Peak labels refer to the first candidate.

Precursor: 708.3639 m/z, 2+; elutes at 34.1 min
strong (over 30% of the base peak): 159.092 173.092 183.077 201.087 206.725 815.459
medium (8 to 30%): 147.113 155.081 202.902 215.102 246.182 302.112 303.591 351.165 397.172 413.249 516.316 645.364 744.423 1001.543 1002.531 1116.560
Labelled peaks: 147.11: y1 +K; 246.18: y2 +V; 516.32: y5 +NGV; 645.36: y6 +E; 744.42: y7 +V; 815.46: y8 +A; 1001.54: y9 +W; 1116.56: y10 +D; 201.09: b2 +EA; 183.08: b2-H2O; 397.17: b4-H2O; 173.09: a2; 215.10: internal VD; 302.11: internal DW; 159.09: Imm-W
Assignment: EAVDWAVENGVVK (99%)
Formula: C63H98N16O21 | Calculated monoisotopic mass: 1414.7092 Da | Mass error: +2.8 ppm | Backbone bonds with an ion: 9 of 12 | Species: Pyrococcus furiosus | Precursor neutral mass: 1414.713 Da

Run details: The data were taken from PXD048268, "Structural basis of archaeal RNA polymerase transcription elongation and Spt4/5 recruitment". The sample was taken from Pyrococcus furiosus. Peptides were produced with trypsin as the protease. Instrument of acquisition: Q Exactive HF.